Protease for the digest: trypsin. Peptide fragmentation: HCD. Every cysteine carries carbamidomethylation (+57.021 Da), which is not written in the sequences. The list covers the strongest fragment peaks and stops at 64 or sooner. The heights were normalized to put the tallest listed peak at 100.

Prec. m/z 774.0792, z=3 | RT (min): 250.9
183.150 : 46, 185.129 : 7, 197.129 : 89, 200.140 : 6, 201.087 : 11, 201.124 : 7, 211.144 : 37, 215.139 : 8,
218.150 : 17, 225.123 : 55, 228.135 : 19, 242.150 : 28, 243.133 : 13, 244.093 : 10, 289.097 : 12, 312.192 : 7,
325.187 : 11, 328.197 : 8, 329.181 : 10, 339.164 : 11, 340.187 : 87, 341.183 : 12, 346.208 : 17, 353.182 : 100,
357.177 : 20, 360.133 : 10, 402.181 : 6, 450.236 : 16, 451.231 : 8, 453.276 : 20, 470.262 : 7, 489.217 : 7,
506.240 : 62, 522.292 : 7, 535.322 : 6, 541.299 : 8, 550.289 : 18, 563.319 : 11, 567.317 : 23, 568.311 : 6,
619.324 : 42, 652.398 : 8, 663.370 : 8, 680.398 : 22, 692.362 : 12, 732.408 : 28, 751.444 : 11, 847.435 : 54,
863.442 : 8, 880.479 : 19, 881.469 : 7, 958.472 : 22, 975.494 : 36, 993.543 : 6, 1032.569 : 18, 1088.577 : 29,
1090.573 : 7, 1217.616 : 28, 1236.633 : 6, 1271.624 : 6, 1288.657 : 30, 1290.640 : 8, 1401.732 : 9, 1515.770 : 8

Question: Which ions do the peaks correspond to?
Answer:
183.150  PL-CO internal
185.129  LA internal
197.129  a2
200.140  y2-H2O
201.087  AE internal
201.124  y2-NH3
211.144  PL internal
215.139  LE-CO internal
218.150  y2
225.123  b2
228.135  LN internal
242.150  IQ internal
243.133  LE internal
244.093  QD internal
289.097  CQ internal
325.187  a3
328.197  y3-H2O
329.181  y3-NH3
339.164  ELN-H2O internal
340.187  PLE internal
346.208  y3
353.182  b3
357.177  ELN internal
360.133  CQA internal
402.181  LCQ internal
450.236  b4
470.262  LELN internal
489.217  y4-NH3
506.240  y4
535.322  a5
563.319  b5
567.317  PLELN internal
619.324  y5
680.398  PLELNL internal
692.362  b6
732.408  y6
847.435  y7
958.472  y8-NH3
975.494  y8
1032.569  b9
1088.577  y9
1217.616  y10
1271.624  y11-NH3
1288.657  y11
1401.732  y12

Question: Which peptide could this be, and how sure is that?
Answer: [-17.0265]-QIQPLELNLAELQDLLCQAK (prob. 0.99)

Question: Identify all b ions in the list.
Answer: b2, b3, b4, b5, b6 and b9.